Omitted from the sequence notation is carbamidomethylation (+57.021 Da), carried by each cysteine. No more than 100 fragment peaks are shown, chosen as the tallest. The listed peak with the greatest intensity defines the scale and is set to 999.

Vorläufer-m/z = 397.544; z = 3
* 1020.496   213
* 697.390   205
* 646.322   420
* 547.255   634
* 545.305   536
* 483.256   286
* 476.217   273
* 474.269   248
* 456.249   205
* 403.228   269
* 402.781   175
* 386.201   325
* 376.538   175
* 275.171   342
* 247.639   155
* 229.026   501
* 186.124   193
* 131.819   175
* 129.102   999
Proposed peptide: KAM(+15.99)EAVAAQGKA
Posterior probability: 99%
Close rivals: none
Modified residues: oxidation on M3; Formula: C49H87N15O17S; Theoretical neutral mass: 1189.6125 Da; Order not fixed by the main ion series: K1-E4, G10-A12
Peaks accounted for: b5+ = 547.26, y6+ = 545.31, b6+ = 646.32, y3+ = 275.17, y4-NH3+ = 386.20, b5-CH4SO+ = 483.26, b4+ = 476.22, y4+ = 403.23, y5+ = 474.27, GK internal = 186.12

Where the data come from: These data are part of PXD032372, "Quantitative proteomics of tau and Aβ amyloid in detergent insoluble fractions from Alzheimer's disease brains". Organism(s): Homo sapiens. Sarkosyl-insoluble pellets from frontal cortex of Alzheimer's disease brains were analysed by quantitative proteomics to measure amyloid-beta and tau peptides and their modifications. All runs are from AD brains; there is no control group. The sample: material: frontal cortex; clinical group: Alzheimer's disease. Protein digestion was performed with Lys-N. Peptides were fragmented with HCD and the spectra were recorded on Orbitrap Eclipse.